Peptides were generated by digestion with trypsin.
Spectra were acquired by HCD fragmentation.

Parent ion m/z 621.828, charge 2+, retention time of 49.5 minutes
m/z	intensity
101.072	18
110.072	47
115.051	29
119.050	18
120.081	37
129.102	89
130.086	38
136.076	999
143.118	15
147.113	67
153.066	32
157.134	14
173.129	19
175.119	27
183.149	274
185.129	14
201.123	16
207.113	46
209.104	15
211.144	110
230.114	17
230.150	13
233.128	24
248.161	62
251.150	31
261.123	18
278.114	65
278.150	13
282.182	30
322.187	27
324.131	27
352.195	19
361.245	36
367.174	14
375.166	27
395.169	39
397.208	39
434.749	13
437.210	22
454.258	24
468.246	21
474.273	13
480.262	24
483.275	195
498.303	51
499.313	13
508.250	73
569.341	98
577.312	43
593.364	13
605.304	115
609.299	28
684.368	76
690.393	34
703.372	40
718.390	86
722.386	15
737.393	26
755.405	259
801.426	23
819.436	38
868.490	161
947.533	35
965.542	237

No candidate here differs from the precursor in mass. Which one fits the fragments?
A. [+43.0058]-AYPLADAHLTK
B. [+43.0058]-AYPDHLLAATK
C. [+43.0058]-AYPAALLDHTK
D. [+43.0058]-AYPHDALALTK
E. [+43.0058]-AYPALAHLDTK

A, [+43.0058]-AYPLADAHLTK. Matched b and y ion counts: 14 for A, 9 for B, 9 for C, 10 for D and 10 for E.

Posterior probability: 0.99
Peak assignments: {"y1": 147.113, "y2": 248.161, "y3": 361.245, "y4": 498.303, "y5": 569.341, "y6": 684.368, "y7": 755.405, "y8": 868.490, "y8 2+": 434.749, "y9": 965.542, "y9 2+": 483.275, "b1": 115.051, "b2": 278.114, "b3": 375.166, "y1-H2O": 129.102, "y1-NH3": 130.086, "y2-H2O": 230.150, "y7-H2O": 737.393, "y9-H2O": 947.533, "y9-H2O 2+": 474.273, "int. LA-CO": 157.134, "int. PL-CO": 183.149, "int. LA": 185.129, "int. AH": 209.104, "int. PL": 211.144, "int. YP-CO": 233.128, "int. HL": 251.150, "int. YP": 261.123, "int. PLA": 282.182, "int. AHL": 322.187, "int. DAH": 324.131, "int. ADAH": 395.169, "int. PLAD": 397.208, "int. PLADA": 468.246, "int. PLADAH": 605.304, "imm. H": 110.072, "imm. Y": 136.076}